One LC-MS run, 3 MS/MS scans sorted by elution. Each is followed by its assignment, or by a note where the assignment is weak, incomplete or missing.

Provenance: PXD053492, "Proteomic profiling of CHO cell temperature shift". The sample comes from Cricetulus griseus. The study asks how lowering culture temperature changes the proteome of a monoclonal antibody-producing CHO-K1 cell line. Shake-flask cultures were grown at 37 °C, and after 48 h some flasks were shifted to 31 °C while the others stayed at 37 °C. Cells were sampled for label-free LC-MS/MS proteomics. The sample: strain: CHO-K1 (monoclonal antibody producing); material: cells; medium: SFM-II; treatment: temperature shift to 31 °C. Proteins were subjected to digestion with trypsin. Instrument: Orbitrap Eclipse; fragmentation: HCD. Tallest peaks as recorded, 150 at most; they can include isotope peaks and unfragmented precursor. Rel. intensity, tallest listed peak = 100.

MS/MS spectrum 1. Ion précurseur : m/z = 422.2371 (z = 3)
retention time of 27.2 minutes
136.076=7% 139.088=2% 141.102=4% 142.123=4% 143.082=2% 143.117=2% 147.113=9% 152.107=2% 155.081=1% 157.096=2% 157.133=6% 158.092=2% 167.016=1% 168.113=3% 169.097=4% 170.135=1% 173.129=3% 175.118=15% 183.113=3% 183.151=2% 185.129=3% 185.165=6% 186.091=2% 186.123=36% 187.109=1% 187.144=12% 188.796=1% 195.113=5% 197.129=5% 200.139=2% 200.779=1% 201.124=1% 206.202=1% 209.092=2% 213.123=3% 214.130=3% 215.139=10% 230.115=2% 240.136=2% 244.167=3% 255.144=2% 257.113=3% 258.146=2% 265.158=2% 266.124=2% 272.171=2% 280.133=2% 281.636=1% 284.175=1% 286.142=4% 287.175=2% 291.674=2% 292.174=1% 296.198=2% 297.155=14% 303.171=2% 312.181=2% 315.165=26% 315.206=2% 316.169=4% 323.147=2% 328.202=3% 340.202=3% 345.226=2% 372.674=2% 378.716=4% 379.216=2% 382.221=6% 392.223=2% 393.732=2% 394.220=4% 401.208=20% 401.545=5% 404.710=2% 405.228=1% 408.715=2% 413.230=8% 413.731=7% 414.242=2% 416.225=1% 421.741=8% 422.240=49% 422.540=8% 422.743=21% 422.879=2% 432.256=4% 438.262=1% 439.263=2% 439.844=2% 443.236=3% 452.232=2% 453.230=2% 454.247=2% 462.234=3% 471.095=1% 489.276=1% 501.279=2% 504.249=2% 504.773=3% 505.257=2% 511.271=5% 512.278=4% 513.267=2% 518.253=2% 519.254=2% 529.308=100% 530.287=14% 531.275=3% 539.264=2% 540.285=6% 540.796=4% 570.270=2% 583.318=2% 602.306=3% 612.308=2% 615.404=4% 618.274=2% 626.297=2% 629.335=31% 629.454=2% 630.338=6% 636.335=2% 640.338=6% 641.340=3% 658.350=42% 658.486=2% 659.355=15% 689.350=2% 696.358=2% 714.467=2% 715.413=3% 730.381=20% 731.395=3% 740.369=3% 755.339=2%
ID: unassigned
Neutral mass: 1263.689 Da

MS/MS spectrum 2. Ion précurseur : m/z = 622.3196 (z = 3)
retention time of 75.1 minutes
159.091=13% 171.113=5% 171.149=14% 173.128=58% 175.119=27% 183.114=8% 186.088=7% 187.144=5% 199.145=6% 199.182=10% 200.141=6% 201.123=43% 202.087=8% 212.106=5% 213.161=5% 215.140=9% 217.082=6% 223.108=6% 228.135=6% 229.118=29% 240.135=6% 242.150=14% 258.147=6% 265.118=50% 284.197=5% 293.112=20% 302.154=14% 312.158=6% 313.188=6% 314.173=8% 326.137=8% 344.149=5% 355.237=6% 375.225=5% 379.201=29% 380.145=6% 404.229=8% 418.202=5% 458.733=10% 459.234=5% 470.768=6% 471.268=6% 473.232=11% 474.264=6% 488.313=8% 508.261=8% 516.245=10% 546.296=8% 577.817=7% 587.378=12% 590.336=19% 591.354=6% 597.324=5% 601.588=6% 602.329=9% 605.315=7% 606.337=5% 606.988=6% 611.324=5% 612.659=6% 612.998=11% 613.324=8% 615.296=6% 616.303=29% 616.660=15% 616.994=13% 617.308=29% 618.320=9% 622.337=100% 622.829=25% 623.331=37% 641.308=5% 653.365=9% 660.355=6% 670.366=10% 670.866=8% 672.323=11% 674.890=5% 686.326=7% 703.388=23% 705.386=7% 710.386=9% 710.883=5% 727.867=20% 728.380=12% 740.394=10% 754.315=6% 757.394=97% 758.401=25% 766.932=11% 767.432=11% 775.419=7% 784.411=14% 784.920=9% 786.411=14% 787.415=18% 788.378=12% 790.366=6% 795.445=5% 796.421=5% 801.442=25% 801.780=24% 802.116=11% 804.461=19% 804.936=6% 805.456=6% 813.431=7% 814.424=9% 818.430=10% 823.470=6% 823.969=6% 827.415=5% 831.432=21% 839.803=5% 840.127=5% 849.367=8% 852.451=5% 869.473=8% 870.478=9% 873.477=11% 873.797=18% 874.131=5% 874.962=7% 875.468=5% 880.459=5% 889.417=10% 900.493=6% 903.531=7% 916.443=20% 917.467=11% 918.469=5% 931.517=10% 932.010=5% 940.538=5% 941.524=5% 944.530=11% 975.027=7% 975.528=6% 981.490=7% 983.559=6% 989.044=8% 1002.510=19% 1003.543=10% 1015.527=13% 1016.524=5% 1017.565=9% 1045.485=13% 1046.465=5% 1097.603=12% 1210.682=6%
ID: not identified
Neutral mass: 1863.937 Da

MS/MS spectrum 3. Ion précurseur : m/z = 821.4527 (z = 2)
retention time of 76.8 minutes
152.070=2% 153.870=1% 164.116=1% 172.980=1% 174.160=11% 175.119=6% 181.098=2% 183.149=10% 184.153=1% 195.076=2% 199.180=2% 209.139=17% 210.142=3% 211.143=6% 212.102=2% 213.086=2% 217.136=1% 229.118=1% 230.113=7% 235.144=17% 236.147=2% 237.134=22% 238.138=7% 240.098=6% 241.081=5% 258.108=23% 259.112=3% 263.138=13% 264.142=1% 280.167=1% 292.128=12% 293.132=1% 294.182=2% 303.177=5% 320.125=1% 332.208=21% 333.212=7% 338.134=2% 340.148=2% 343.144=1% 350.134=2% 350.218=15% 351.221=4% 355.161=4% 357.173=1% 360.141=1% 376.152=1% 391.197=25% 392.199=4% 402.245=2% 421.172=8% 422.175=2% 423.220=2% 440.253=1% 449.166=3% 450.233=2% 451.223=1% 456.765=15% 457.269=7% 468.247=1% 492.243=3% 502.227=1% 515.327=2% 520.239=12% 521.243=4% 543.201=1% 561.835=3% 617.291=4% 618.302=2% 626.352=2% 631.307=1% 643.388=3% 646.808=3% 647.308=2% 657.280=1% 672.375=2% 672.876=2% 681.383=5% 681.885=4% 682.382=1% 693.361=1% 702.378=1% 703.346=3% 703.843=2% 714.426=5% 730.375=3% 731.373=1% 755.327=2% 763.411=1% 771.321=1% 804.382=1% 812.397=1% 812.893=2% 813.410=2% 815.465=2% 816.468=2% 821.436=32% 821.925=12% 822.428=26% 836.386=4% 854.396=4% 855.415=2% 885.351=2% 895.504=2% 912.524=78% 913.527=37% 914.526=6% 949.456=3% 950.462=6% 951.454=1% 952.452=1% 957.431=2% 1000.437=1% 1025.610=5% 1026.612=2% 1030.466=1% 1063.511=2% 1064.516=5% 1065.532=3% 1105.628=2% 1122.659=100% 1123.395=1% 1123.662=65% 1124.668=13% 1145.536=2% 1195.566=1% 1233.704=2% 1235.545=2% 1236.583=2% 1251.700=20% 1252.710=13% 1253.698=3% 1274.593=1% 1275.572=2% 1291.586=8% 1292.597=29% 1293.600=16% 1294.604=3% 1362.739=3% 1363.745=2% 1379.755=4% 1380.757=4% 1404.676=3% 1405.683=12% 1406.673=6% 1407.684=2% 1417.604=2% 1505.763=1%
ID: none found
Neutral mass: 1640.891 Da